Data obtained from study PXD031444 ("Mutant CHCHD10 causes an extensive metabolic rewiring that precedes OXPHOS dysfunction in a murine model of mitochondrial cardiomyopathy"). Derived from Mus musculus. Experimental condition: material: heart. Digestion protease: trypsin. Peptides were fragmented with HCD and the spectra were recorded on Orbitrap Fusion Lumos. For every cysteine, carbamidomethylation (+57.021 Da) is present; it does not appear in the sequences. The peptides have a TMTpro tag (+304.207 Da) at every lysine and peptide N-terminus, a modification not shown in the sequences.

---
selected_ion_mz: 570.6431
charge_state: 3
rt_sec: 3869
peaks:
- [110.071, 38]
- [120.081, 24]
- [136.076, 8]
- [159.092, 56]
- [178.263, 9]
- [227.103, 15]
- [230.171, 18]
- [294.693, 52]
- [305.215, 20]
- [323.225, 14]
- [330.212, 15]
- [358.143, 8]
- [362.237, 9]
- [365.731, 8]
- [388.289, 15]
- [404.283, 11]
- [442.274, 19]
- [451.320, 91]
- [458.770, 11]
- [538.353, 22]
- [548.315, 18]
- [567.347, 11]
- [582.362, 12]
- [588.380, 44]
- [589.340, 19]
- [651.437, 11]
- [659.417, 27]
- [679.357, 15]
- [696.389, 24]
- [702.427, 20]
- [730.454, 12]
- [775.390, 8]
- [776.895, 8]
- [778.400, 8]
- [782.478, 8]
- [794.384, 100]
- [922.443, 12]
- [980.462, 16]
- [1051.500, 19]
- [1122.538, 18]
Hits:
1. GWMDWAAHK [confident, 99%]
Precursor mass error: +4.1 ppm
Backbone bonds with an ion: 8 of 8
Measured neutral mass: 1708.907 Da
Order not shown by the fragments: none
Ions assigned: 110.07: imm. H, 159.09: imm. W, 294.69: y2^2, 305.22: intact tag, 330.21: y3^2, 362.24: b1, 365.73: y4^2, 451.32: y1, 458.77: y5^2, 548.32: b2, 588.38: y2, 659.42: y3, 679.36: b3, 730.45: y4, 794.38: b4, 980.46: b5, 1051.50: b6, 1122.54: b7